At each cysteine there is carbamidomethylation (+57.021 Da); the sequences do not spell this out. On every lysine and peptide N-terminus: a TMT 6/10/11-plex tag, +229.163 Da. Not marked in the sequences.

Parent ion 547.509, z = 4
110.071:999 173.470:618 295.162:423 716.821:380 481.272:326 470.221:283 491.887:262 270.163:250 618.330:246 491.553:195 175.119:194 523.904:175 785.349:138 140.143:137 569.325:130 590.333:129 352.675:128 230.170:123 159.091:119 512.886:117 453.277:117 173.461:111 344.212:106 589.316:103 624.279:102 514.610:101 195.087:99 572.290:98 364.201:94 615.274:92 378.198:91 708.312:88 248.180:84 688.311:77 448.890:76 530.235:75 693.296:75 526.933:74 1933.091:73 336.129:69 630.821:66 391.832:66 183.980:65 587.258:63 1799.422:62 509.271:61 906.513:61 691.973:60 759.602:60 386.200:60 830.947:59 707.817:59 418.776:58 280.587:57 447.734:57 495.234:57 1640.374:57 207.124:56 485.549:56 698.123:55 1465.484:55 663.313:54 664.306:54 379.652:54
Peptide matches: {"NHHHGQGQWGDDGSNRR": "very strong, 99%"}
Mods: only the fixed ones; Theoretical neutral mass: 2186.0065 Da; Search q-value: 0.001; Protein match: von willebrand factor (VWF) type A domain-containing protein (CTHT_0026150, G0S6B4); Residues: 467-483; Residues whose order the peaks leave open: G7-D11, G13-R16
Matched peaks: 110.071 imm. H, 159.091 imm. W, 175.119 y1, 195.087 HG internal, 230.170 tag ion, 295.162 y5²⁺, 344.212 b1, 352.675 y6²⁺, 378.198 b4²⁺, 453.277 a2, 481.272 b2, 495.234 b11³⁺, 523.904 y14³⁺, 572.290 y5-NH3, 587.258 y10-NH3²⁺, 589.316 y5, 590.333 a3, 615.274 y16³⁺, 618.330 b3, 624.279 y11²⁺, 688.311 y12²⁺, 707.817 y13-H2O²⁺, 708.312 y13-NH3²⁺, 716.821 y13²⁺, 785.349 y14²⁺

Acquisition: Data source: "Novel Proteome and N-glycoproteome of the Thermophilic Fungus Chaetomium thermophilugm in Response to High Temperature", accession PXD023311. Sampled organism(s): Thermochaetoides thermophila. For digestion, trypsin was used. The fragmentation method was HCD, and the measurements were made on Q Exactive Plus.